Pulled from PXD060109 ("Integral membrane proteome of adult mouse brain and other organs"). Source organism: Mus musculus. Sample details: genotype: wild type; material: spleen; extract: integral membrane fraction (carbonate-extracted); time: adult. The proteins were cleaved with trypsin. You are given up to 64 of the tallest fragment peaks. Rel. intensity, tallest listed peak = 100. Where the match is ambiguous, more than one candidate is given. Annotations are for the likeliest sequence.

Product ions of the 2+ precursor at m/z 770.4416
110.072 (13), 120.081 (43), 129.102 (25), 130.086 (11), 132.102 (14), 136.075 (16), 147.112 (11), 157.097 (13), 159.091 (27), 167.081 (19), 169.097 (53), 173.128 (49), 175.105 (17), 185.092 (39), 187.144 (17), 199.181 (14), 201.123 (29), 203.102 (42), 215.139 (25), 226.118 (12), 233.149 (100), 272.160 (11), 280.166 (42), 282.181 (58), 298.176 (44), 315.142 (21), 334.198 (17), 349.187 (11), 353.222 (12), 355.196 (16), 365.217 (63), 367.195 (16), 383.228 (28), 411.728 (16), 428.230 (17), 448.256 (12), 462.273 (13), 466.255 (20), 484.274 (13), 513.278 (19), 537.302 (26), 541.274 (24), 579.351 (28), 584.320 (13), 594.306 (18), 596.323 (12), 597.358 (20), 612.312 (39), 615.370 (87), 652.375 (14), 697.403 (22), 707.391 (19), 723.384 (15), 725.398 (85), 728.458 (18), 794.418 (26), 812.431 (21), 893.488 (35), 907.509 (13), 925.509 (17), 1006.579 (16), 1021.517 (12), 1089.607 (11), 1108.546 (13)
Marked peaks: y1 at 132.102; y2 at 233.149; y3 at 334.198; y6 at 615.370; y7 at 728.458; b2 at 201.123; b3 at 298.176; b8 at 812.431; b9 at 925.509; y2-H2O at 215.139; y6-H2O at 597.358; b3-H2O at 280.166; b4-H2O at 367.195; b6-H2O at 537.302; b7-H2O at 723.384; b8-H2O at 794.418; b9-H2O at 907.509; a2 at 173.128; int(ALP) at 282.181; int(GWA) at 315.142; int(PSLG) at 355.196; int(PALT) at 383.228; int(LGWA) at 428.230; int(PALTT) at 484.274; int(PSLGW) at 541.274; int(PSLGWA) at 612.312; imm(W) at 159.091
What it could be:
1. SLPSLGWALPALTTL | 99%
Mods: none; Theoretical neutral mass: 1538.8708 Da; Error: -1.4 ppm; Share of listed intensity explained: 50%; Taxon: Mus musculus; Peptide ends: one end was not made by the enzyme